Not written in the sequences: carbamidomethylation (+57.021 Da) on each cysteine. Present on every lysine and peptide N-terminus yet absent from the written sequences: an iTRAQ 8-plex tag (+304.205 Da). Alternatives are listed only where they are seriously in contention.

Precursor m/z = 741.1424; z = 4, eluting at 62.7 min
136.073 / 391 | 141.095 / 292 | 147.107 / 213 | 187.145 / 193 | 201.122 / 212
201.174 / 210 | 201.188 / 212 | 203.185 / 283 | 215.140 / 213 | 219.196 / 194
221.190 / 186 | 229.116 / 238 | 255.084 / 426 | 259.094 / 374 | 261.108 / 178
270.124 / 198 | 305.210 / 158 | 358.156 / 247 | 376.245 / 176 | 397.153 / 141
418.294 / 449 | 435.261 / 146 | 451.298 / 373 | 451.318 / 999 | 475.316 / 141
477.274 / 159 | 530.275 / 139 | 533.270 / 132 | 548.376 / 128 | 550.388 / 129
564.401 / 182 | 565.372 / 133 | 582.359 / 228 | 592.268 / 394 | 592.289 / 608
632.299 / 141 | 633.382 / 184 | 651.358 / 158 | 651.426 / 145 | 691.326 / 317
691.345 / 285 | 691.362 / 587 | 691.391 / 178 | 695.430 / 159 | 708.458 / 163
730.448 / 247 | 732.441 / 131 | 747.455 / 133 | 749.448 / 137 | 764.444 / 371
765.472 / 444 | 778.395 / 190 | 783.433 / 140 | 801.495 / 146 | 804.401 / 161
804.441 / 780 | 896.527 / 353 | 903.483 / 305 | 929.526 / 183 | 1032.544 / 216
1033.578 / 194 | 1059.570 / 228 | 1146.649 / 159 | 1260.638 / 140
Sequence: GDDVIVELDATLEDLYMGGSLK
Estimated probability: 99%
PTMs: only the fixed ones; Elemental formula: C116[13C]14H213N29[15N]2O44S; Calculated mass: 2960.5514 Da; Backbone bonds with an ion: 12 of 21; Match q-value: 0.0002; Residues the ladder does not order: G1-D3, V6-E7, L8-D9, A10-L15
Peak labels:
136.073  Imm-Y
305.210  cleaved tag
451.318  y1
564.401  y2
592.289  b3
651.426  y3
691.362  b4
708.458  y4
747.455  y5-H2O
765.472  y5
804.441  b5
896.527  y6
1032.544  b7
1059.570  y7
1260.638  b9

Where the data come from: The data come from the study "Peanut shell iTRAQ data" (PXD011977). The sample was taken from Arachis hypogaea. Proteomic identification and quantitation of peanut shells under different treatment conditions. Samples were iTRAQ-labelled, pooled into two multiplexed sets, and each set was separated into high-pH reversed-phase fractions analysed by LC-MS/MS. Sample conditions: run type: fraction series; material: shell; extract: high-pH reversed-phase peptide fraction; itraq channels: mixed treatment conditions. The protein sample was treated with trypsin for digestion. Instrument = TripleTOF 5600.